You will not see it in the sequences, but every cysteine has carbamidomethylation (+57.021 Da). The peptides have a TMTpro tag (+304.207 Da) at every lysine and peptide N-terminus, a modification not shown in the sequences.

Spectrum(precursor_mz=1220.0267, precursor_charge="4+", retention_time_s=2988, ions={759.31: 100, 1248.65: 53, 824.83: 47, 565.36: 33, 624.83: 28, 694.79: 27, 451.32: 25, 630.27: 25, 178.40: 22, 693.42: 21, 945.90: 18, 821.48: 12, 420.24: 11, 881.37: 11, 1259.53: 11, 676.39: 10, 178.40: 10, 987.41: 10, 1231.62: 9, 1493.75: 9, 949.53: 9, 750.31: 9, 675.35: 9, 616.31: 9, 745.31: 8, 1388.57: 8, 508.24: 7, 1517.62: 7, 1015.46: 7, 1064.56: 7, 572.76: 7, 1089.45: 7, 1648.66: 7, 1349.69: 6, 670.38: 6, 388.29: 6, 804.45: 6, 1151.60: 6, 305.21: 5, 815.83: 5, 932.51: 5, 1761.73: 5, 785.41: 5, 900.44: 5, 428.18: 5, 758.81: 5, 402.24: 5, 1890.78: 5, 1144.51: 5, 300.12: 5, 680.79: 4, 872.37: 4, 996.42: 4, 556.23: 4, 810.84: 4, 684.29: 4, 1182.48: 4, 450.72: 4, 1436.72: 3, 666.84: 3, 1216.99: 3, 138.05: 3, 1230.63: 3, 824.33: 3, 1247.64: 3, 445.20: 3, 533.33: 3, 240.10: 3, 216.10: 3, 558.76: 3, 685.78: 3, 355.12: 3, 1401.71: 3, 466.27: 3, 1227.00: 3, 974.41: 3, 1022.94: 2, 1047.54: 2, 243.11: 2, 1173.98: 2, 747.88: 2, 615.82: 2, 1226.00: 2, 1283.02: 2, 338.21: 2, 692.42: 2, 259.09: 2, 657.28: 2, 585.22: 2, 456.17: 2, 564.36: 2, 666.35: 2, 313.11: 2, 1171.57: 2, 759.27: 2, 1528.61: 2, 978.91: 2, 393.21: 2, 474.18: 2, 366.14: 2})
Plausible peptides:
1) DLHDDDEDEEMLETADGESMNTEESNQGSTPSDQQQNK [99%]
Chemical formula: C181[13C]14H304N50[15N]4O87S2; Calculated mass: 4876.0816 Da
Explained peaks: internal NT at 216.10; internal NQ at 243.11; internal EE at 259.09; internal PSD at 300.12; cleaved tag at 305.21; b4(2+) at 393.21; b1 at 420.24; internal PSDQ at 428.18; b5(2+) at 450.72; y1 at 451.32; internal NTEE at 474.18; b6(2+) at 508.24; b2 at 533.33; internal PSDQQ at 556.23; y2 at 565.36; b7(2+) at 572.76; y8-H2O(2+) at 615.82; y8-NH3(2+) at 616.31; y8(2+) at 624.83; b8(2+) at 630.27; y9-H2O(2+) at 666.35; y9-NH3(2+) at 666.84; b3 at 670.38; y9(2+) at 675.35; y3-NH3 at 676.39; internal PSDQQQ at 684.29; b9-H2O(2+) at 685.78; y3 at 693.42; b9(2+) at 694.79; b10-H2O(2+) at 750.31; b10(2+) at 759.31; b4 at 785.41; y4-NH3 at 804.45; b11-H2O(2+) at 815.83; y4 at 821.48; b11(2+) at 824.83; b12-H2O(2+) at 872.37; b12(2+) at 881.37; b5 at 900.44; y5-NH3 at 932.51; b13(2+) at 945.90; y5 at 949.53; b14-H2O(2+) at 987.41; b14(2+) at 996.42; b6 at 1015.46; b15-H2O(2+) at 1022.94; y6-NH3 at 1047.54; y6 at 1064.56; b16(2+) at 1089.45; b7 at 1144.51; y7 at 1151.60; b18(2+) at 1182.48; b19-H2O(2+) at 1216.99; b19(2+) at 1226.00; y8-H2O at 1230.63; y8-NH3 at 1231.62; y8 at 1248.65; b8 at 1259.53; y9 at 1349.69; b9 at 1388.57; y10 at 1436.72; y11 at 1493.75; b10 at 1517.62; b11 at 1648.66; b12 at 1761.73; b13 at 1890.78

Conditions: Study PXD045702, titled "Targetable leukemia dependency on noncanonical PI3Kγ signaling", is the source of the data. Source organism: Homo sapiens. Sample conditions: extract: phosphopeptide enrichment (Fe-NTA). Cleaved with trypsin. Instrument and fragmentation method: Orbitrap Fusion Lumos, HCD.